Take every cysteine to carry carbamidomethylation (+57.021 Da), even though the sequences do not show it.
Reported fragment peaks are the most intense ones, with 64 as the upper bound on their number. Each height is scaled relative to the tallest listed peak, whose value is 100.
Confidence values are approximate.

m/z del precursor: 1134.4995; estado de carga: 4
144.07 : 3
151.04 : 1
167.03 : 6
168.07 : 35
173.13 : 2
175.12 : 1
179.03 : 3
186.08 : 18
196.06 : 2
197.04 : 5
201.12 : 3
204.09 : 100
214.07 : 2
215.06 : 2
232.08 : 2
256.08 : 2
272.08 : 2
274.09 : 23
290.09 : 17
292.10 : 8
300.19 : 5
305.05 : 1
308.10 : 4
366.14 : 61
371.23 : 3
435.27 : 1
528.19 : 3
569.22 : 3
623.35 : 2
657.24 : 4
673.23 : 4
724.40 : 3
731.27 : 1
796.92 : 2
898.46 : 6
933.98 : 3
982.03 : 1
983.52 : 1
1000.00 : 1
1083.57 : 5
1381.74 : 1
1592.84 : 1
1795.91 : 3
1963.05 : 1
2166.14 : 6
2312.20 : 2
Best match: TVVAPSTEGGLN[+2569.9046]LTSTFLR with an M+2 precursor
Probability: 90%
Mods: an N-glycan of composition HexNAc5Hex5Fuc1NeuAc1NeuGc1 on N12 | Elemental formula: C184H302N30O100 | Calculated mass: 4531.9468 Da | Intensity explained: 86% | Backbone bonds with an ion: 7 of 18 | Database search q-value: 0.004 | Species: Mus musculus | Neutral mass: 4533.969 Da (M+2 peak) | Stretches of unproven order: T1-V2, P5-L13, S15-T16, F17-L18
Interpreted peaks: {"175.12": "y1", "435.27": "y3", "623.35": "y5", "724.40": "y6", "1592.84": "y15", "796.92": "y15++", "201.12": "b2", "300.19": "b3", "371.23": "b4", "173.13": "a2", "144.07": "oxonium HexNAc fragment", "168.07": "oxonium HexNAc-2H2O", "186.08": "oxonium HexNAc-H2O", "204.09": "oxonium HexNAc", "274.09": "oxonium NeuAc-H2O", "290.09": "oxonium NeuGc-H2O", "292.10": "oxonium NeuAc", "308.10": "oxonium NeuGc", "366.14": "oxonium HexHexNAc", "528.19": "oxonium Hex2HexNAc", "657.24": "oxonium HexHexNAcNeuAc", "982.03": "Y0++", "1083.57": "Y1++", "1963.05": "Y0", "2166.14": "Y1", "2312.20": "Y1+Fuc"}

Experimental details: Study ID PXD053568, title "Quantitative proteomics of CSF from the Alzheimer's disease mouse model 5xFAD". The material is from Mus musculus. Experimental condition: material: cerebrospinal fluid. Digestion: trypsin. Instrument: Q Exactive HF (fragmentation by HCD).